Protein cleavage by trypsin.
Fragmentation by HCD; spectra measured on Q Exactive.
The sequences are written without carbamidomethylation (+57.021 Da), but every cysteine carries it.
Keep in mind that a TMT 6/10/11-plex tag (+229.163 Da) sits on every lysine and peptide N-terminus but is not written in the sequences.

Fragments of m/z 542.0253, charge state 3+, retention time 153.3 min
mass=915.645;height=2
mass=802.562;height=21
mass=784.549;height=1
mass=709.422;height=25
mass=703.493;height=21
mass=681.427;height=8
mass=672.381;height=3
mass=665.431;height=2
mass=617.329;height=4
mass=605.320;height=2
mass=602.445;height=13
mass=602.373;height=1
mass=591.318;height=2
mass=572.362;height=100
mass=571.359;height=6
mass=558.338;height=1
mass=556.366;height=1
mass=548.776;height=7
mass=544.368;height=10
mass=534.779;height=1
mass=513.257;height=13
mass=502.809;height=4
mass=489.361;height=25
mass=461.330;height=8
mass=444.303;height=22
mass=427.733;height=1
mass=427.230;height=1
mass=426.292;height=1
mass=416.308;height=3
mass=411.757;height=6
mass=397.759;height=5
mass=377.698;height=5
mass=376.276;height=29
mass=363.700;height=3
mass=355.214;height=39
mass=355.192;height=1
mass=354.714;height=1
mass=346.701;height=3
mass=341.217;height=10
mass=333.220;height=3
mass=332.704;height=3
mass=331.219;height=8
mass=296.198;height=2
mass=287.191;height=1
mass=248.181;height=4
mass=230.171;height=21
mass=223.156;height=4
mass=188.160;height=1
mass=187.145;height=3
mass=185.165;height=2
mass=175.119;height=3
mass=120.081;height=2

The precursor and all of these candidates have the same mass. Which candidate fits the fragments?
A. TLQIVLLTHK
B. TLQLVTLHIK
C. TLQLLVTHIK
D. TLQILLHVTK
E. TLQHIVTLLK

Answer: E

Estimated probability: 0.99
Fragment assignments:
376.276,y1
489.361,y2
602.445,y3
703.493,y4
802.562,y5
915.645,y6
331.219,b1
444.303,b2
572.362,b3
709.422,b4
355.214,b4^2
411.757,b5^2
784.549,y5-H2O
426.292,b2-H2O
346.701,b4-NH3^2
502.809,b7-H2O^2
416.308,a2
544.368,a3
681.427,a4
230.171,cleaved tag